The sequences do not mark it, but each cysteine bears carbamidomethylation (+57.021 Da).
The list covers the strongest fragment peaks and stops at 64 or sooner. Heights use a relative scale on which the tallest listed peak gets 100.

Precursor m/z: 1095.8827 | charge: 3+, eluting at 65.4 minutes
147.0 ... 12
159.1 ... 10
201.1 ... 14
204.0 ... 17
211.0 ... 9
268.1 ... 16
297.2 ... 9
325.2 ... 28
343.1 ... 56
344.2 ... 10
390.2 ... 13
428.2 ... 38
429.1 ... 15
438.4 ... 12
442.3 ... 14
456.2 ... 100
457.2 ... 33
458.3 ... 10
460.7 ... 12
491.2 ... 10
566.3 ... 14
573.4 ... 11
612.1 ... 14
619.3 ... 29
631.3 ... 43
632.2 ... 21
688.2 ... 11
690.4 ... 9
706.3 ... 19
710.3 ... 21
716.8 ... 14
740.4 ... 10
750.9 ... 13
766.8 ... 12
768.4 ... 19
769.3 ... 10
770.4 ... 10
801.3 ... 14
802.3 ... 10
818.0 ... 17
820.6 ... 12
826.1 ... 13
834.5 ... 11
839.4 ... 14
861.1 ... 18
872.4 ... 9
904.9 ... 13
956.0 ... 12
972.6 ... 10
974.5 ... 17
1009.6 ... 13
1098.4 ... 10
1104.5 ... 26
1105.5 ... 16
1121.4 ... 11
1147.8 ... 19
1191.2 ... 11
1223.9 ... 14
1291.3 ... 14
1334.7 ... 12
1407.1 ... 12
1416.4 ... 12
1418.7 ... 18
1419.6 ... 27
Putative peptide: unassigned
Neutral mass: 3284.626 Da

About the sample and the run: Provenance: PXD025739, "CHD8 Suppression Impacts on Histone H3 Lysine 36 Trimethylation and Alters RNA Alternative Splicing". The sample is from Homo sapiens. Experimental condition: strain: iPSC-derived neural progenitor line GM8330-8; material: nuclear fraction; treatment: CHD8 immunoprecipitation (antibody NB100-60418, C-terminal); extract: co-immunoprecipitate, in-gel trypsin digest. Protein digestion was performed with trypsin. Acquisition: HCD on Orbitrap Fusion. The fragment scans are low resolution (about ±0.5 m/z).